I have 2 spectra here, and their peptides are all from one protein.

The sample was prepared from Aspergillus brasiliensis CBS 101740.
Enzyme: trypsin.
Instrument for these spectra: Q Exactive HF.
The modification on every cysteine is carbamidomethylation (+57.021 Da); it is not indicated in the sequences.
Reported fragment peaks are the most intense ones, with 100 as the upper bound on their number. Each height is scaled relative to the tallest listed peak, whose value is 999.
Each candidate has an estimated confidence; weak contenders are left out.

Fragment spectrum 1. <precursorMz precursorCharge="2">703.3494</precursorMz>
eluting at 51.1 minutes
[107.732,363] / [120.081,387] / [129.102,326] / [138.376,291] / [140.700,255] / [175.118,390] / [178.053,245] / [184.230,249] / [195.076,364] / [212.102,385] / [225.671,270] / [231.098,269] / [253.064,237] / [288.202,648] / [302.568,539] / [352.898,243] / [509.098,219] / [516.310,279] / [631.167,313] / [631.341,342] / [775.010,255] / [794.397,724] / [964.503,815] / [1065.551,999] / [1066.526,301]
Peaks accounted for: y1 175.118; b2-NH3 195.076; b2 212.102; int ET 231.098; y2 288.202; y4 516.310; y5 631.341; y6 794.397; y8 964.503; y9 1065.551
Match: NPETGLYDVEIR
Chance of being right: 0.99

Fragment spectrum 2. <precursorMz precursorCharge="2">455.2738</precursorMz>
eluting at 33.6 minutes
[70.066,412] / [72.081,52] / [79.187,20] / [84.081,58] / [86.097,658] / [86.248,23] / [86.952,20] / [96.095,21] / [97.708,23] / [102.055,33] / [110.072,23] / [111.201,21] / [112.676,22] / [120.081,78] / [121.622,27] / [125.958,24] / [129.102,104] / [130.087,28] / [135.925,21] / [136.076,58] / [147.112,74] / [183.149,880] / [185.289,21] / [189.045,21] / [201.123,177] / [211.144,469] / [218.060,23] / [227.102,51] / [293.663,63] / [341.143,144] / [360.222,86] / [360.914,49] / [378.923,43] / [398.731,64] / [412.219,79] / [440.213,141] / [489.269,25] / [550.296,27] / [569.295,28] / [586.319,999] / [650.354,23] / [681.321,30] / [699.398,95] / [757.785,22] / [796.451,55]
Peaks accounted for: imm. P 70.066; imm. V 72.081; imm. K-NH3 84.081; imm. L/I 86.097; imm. E 102.055; y1-H2O 129.102; y1-NH3 130.087; y1 147.112; a2 183.149; b2 211.144; int PE 227.102; y5++ 293.663; int PEN 341.143; y3 360.222; y7++ 398.731; int PENV 440.213; y4 489.269; y5-NH3 569.295; y5 586.319; int PIPENV 650.354; y6 699.398; y7 796.451
Match: LPIPENVK
Chance of being right: 0.99

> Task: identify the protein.
Large ribosomal subunit protein uL6 alpha-beta domain-containing protein (ASPBRDRAFT_41871, A0A1L9UQW2).

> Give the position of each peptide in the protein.
LPIPENVK (10-17), NPETGLYDVEIR (106-117).

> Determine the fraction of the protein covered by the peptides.
20 of the 192 residues, or 10%.